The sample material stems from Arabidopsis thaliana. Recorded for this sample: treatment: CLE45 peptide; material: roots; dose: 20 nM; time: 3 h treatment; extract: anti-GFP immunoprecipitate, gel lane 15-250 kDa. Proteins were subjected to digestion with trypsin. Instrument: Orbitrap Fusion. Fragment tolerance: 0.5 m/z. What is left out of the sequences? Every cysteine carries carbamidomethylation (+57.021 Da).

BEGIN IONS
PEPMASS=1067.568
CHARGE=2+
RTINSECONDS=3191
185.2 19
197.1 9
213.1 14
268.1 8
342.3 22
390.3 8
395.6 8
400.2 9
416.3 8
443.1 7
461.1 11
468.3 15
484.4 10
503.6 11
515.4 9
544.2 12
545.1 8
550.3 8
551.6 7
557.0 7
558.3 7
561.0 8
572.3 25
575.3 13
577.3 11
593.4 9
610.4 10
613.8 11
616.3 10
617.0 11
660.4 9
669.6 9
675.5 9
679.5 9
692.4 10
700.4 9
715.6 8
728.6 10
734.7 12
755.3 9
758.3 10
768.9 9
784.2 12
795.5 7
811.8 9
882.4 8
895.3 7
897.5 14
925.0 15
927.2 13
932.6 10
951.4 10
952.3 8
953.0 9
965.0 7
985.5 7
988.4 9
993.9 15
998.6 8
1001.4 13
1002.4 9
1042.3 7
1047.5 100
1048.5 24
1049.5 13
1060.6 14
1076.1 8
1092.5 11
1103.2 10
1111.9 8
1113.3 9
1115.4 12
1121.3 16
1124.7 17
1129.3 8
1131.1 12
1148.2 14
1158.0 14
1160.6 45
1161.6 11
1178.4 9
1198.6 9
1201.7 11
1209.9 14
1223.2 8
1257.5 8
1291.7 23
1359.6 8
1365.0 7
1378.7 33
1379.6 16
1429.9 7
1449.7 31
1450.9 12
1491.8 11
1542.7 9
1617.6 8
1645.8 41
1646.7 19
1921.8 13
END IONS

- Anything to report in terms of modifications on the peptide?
  No, none.

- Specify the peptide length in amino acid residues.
  It contains 19 residues.

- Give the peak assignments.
  692.4 → y6
1047.5 → y9
1160.6 → y10
1291.7 → y11
1378.7 → y12
1449.7 → y13
1645.8 → y15
213.1 → b2
342.3 → b3
185.2 → a2
558.3 → a5
1048.5 → y9 iso1
1161.6 → y10 iso1
1379.6 → y12 iso1
1450.9 → y13 iso1
1646.7 → y15 iso1

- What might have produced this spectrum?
  VIEFPVASMLPEEAFSVIR (99%)

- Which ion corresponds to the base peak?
  The identity of the m/z 1047.5 peak is y9: the last 9 residues (PEEAFSVIR), charge 1+.

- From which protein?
  (thale cress) hypothetical protein (AT9943_LOCUS17149, A0A7G2F241), residues 424 to 442 (shared; other genes: 7).

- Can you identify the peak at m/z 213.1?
  m/z 213.1 represents b2, namely the first 2 residues (VI), charge 1+.

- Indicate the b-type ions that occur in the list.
  b2 and b3.